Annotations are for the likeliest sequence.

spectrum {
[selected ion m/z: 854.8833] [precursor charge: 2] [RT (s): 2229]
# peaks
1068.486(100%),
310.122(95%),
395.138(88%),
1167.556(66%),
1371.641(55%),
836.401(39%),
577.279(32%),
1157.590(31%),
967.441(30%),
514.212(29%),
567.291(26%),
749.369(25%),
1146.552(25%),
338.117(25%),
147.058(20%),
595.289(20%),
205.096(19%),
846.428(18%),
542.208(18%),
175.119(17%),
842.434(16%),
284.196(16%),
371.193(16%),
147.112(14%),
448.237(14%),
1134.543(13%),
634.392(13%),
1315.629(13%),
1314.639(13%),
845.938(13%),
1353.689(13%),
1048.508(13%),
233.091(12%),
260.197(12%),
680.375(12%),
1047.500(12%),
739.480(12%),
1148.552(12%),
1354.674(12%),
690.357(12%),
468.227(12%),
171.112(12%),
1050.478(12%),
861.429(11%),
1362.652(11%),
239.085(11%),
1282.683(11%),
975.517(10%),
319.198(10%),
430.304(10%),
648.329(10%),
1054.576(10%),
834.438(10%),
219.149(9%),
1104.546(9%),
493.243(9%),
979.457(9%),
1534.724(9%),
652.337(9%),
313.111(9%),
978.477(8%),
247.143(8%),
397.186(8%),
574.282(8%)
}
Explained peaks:
* 147.112 = y1 +K
* 319.198 = y3 +AT
* 448.237 = y4 +E
* 577.279 = y5 +E
* 648.329 = y6 +A
* 749.369 = y7 +T
* 836.401 = y8 +S
* 967.441 = y9 +M
* 1068.486 = y10 +T
* 1167.556 = y11 +V
* 1314.639 = y12 +F
* 1371.641 = y13 +G
* 1534.724 = y14 +Y
* 338.117 = b2 +C(pam)Y
* 395.138 = b3 +G
* 542.208 = b4 +F
* 1050.478 = y10-H2O
* 147.058 = a1
* 310.122 = a2
* 514.212 = a4
* 205.096 = GF internal
* 219.149 = FV-CO internal
* 247.143 = FV internal
First choice: C(pam)YGFVTMSTAEEATK
Assignment confidence: high, 90%
PTMs: propionamide on C1 | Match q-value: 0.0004 | Protein match: Scaffold attachment factor B1 (SAFB, Q15424) | Location: 448-462 | Taxon: Homo sapiens | Measured neutral mass: 1707.752 Da | Order not fixed by the main ion series: A13-T14

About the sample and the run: Derived from Homo sapiens. Recorded for this sample: strain: HEK-293T; material: cells; genotype: Flag-CDK4 overexpression; treatment: anti-Flag immunoprecipitation; time: 48 h after transfection; extract: Flag M2-agarose pull-down, SDS-PAGE. Digestion enzyme: trypsin. Fragmentation was carried out by HCD, with Orbitrap Fusion Lumos as the instrument.